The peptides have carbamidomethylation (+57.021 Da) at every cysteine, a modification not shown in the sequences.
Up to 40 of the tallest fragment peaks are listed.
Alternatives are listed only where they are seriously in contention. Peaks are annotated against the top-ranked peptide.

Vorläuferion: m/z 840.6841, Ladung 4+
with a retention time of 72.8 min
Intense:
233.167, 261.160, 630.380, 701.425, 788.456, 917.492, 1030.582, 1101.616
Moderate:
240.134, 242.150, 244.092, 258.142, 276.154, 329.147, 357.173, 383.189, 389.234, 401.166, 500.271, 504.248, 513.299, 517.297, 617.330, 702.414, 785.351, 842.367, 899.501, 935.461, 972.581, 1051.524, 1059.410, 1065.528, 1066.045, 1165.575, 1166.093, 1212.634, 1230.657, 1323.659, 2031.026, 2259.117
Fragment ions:
y2 +EK 276.154
y3 +L 389.234
y4 +Q 517.297
y5 +L 630.380
y6 +A 701.425
y7 +S 788.456
y8 +E 917.492
y9 +L 1030.582
y10 +A 1101.616
y11 +E 1230.657
b2 +IF 261.160
b5 +LQD 617.330
b8 +VKK 972.581
b17 2031.026
b18++ +V 1065.528
b19 +E 2259.117
b20++ +A 1165.575
y2-H2O 258.142
y4-NH3 500.271
y8-H2O 899.501
y11-H2O 1212.634
a2 233.167
LQ internal 242.150
QD internal 244.092
FLQD internal 504.248
PEKDEW internal 785.351
Proposed peptides:
#1 IFLQDVKKPEKDEWGCGVEALESALQLEK: 99%
Modified residues: only the fixed ones
Formula: C150H239N37O48S
Calculated mass: 3358.7119 Da
Precursor error: -1.4 ppm
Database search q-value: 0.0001

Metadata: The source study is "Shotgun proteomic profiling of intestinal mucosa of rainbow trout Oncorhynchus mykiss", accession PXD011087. Sample organism: Oncorhynchus mykiss. Conditions of this sample: material: posterior intestinal mucosa; treatment: Yersinia ruckeri biotype 1 (CSF007-82) bath exposure; time: 3 days post exposure; extract: FASP tryptic digest. For digestion, trypsin was used. Mass spectrometer used: TripleTOF 5600.